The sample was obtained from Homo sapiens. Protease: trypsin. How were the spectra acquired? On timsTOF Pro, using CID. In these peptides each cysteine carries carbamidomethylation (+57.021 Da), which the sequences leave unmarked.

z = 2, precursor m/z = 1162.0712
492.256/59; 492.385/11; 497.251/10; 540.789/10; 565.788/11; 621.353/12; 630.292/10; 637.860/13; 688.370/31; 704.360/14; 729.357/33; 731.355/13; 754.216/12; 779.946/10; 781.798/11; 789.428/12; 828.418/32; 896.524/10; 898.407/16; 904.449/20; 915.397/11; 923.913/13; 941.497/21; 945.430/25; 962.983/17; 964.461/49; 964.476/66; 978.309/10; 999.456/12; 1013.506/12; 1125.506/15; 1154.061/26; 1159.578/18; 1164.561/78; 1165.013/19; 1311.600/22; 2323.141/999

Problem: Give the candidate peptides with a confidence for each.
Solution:
1) WVDTQVVLAM[Oxidation]PYDTPVPGYR, probability 0.99

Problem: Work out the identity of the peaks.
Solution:
  492.256 y4
  630.292 b5
  688.370 y6
  729.357 b6
  789.428 y7
  828.418 b7
  904.449 y8
  941.497 b8
  1159.578 b10
  1164.561 y10
  1311.600 y11
  2323.141 prec

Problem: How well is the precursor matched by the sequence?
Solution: The m/z calculates to 1162.0750, so the error is -3.3 ppm.

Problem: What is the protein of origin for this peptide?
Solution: Glycogen phosphorylase, muscle form (PYGM, P11217), residues 216 to 235 (not unique: other genes encoding it, 1).

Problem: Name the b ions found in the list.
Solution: b5, b6, b7, b8 and b10.

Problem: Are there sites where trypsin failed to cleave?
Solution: None present.